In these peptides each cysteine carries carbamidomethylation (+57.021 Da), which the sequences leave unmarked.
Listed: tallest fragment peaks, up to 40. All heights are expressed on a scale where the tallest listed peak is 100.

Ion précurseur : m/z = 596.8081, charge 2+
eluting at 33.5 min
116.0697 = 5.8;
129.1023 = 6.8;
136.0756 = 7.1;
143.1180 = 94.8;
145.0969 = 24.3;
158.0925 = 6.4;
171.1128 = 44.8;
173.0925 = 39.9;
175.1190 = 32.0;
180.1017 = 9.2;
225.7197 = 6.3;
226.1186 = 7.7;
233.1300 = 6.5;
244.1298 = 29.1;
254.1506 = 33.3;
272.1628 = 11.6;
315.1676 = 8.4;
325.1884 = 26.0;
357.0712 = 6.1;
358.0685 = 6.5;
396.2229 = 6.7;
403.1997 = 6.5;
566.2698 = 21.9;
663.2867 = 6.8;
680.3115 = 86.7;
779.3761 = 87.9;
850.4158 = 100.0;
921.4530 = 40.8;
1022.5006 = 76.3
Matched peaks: 175.1190 = y1 +R, 566.2698 = y4 +YNN, 680.3115 = y5 +N, 779.3761 = y6 +V, 850.4158 = y7 +A, 921.4530 = y8 +A, 1022.5006 = y9 +T, 171.1128 = b2 +AV, 272.1628 = b3 +T, 158.0925 = y1-17, 663.2867 = y5-17, 254.1506 = b3-18, 325.1884 = b4-18, 396.2229 = b5-18, 143.1180 = a2, 145.0969 = internal TA-28, 173.0925 = internal TA, 226.1186 = internal TAA-18, 244.1298 = internal TAA, 136.0756 = immonium Y
Best match: AVTAAVNYNNR (99%)
Mass error: +1.7 ppm
Share of listed intensity explained: 93%
From protein: Galactokinase (LOC101267552, A0A3Q7EEN4)
Species: Solanum lycopersicum
Stretches of unproven order: A1-V2, Y8-N10

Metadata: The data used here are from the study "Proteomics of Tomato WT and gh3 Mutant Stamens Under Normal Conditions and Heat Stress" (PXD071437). The material is from Solanum lycopersicum. Experimental condition: strain: Micro-Tom; material: stamens from 10 mm floral buds. The proteins were cleaved with trypsin. Acquired on Q Exactive.